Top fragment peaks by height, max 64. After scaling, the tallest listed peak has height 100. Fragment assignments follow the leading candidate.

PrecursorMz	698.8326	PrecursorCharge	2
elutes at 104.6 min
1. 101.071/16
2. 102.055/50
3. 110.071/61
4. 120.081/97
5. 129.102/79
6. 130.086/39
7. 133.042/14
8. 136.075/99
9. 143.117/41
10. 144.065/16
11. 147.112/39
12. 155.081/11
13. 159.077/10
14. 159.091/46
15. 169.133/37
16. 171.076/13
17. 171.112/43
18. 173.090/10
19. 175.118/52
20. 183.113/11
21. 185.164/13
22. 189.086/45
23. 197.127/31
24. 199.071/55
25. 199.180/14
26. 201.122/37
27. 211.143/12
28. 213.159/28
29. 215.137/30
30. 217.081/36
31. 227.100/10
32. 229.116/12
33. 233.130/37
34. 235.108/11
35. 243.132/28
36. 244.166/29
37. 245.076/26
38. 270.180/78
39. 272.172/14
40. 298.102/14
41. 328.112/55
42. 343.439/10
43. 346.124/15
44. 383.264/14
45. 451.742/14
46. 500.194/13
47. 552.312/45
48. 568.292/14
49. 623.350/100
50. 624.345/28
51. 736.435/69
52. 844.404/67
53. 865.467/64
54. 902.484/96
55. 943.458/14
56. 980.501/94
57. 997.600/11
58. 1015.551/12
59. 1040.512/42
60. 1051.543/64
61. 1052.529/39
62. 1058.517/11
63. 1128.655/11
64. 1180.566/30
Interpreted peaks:
mz,ion
175.118,y1+
552.312,y4+
623.350,y5+
736.435,y6+
865.467,y7+
980.501,y8+
1051.543,y9+
1180.566,y10+
217.081,b2+
346.124,b3+
199.071,b2-H2O+
328.112,b3-H2O+
189.086,a2+
102.055,immonium E
136.075,immonium Y
Best candidate: DTEADELATYIR (confidence 99%)
Modified residues: none; Elemental formula: C59H93N15O24; Share of listed intensity explained: 38%; Bonds covered: 8 of 11; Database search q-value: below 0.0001; Residues the ladder does not order: D1-T2, T9-I11

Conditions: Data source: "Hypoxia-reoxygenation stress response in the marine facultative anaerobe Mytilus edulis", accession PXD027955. Species of origin: Mytilus edulis. Sample details: material: digestive gland mitochondria; extract: phosphoprotein enrichment; treatment: hypoxia-reoxygenation (10 min anoxia, 15 min reoxygenation). The peptides result from digestion with trypsin. Note that the instrument was Q Exactive.